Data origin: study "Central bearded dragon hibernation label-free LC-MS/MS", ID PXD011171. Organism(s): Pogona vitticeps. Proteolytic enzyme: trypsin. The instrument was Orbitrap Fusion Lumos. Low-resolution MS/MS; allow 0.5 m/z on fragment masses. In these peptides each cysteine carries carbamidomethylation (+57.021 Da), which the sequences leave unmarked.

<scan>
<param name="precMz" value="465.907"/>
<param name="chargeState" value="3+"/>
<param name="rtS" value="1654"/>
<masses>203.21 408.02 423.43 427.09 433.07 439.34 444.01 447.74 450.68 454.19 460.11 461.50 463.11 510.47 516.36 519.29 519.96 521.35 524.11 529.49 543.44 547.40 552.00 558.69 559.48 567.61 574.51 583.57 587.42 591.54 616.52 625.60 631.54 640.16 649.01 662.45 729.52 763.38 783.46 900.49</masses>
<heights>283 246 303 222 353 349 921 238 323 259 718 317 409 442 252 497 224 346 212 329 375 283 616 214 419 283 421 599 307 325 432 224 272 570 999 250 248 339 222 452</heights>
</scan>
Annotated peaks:
  547.40 y5
  662.45 y6 +D
  763.38 y7 +T
  900.49 y8 +H
  450.68 y8^2+
  519.29 y9^2+ +H
  583.57 y10^2+ +K
  649.01 y11^2+ +M
  433.07 y11^3+
  625.60 b11^2+
  203.21 a2
  460.11 precursor-H2O^3+
Rank 1: VMKHHTDLEASK (confident, 99%)
Elemental formula: C59H98N18O19S
Share of listed intensity explained: 35%
Bond coverage: 8 of 11
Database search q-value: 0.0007
Neutral mass: 1394.699 Da
Residues whose order the peaks leave open: L8-S11